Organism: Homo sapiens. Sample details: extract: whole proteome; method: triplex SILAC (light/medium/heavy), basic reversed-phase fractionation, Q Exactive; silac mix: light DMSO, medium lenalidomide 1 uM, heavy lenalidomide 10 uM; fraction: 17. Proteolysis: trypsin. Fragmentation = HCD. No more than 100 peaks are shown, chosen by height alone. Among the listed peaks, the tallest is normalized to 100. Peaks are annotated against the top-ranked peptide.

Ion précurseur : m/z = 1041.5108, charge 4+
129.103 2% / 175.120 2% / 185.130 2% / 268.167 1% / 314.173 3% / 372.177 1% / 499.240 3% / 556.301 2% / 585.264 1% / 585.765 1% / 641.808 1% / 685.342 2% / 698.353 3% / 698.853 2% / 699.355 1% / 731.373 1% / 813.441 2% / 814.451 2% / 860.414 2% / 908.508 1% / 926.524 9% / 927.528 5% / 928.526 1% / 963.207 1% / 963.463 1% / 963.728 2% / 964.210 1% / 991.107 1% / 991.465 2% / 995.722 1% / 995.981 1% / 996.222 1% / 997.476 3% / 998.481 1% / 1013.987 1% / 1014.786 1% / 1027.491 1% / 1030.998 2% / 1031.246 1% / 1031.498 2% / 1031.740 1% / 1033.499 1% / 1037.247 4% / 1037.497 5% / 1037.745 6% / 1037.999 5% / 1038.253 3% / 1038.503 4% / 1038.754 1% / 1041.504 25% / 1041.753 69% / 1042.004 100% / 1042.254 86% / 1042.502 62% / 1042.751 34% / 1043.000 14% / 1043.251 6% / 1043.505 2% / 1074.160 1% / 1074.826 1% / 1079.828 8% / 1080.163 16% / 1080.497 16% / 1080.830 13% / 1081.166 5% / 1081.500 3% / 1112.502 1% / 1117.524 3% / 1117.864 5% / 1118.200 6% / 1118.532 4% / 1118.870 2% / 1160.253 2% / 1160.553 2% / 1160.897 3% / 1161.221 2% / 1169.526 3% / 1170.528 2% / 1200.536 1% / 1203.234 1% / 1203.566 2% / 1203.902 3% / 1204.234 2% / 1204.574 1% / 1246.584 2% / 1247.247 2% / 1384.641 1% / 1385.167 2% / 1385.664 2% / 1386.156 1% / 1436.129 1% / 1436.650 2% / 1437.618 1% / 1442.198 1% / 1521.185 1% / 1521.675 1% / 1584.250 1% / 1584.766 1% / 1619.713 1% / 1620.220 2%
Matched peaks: y1 = 175.120, b2 = 185.130, internal PVA = 268.167, b3 = 314.173, internal ELE = 372.177, y8++ = 499.240, b5 = 556.301, y10++ = 585.264, y10++ isotope = 585.765, y11++ = 641.808, b6 = 685.342, y12++ = 698.353, y12++ isotope = 698.853, y12++ 2nd isotope = 699.355, y6 = 731.373, b7 = 813.441, b7 isotope = 814.451, y7 = 860.414, b8-H2O = 908.508, b8 = 926.524, b8 isotope = 927.528, b8 2nd isotope = 928.526, y8 = 997.476, y8 isotope = 998.481, p-NH3++++ = 1037.247, p-NH3++++ isotope = 1037.497, p-NH3++++ 2nd isotope = 1037.745, p-NH3++++ 3rd isotope = 1037.999, p++++ = 1041.504, p++++ isotope = 1041.753, p++++ 2nd isotope = 1042.004, p++++ 3rd isotope = 1042.254, y29+++ = 1079.828, y29+++ isotope = 1080.163, y29+++ 2nd isotope = 1080.497, y29+++ 3rd isotope = 1080.830, y9 = 1112.502, y30+++ = 1117.524, y30+++ isotope = 1117.864, y30+++ 2nd isotope = 1118.200, y30+++ 3rd isotope = 1118.532, y10 = 1169.526, y10 isotope = 1170.528, y32+++ = 1203.234, y32+++ isotope = 1203.566, y32+++ 2nd isotope = 1203.902, y32+++ 3rd isotope = 1204.234, y25++ = 1436.129, y27++ = 1521.185, y27++ isotope = 1521.675
ID: LAELEEKLPVAVNEQTGNGERDEMDLLGDHEENLAER, 0.99
Elemental formula: C173H280N50O67S | Calculated monoisotopic mass: 4161.9761 Da | Error: +9.1 ppm | Cleavages seen: 16 of 36 | Precursor neutral mass: 4162.014 Da | Order not fixed by the main ion series: L1-A2, L4-E5, P9-V10, A11-V12, N13-D25, E32-E36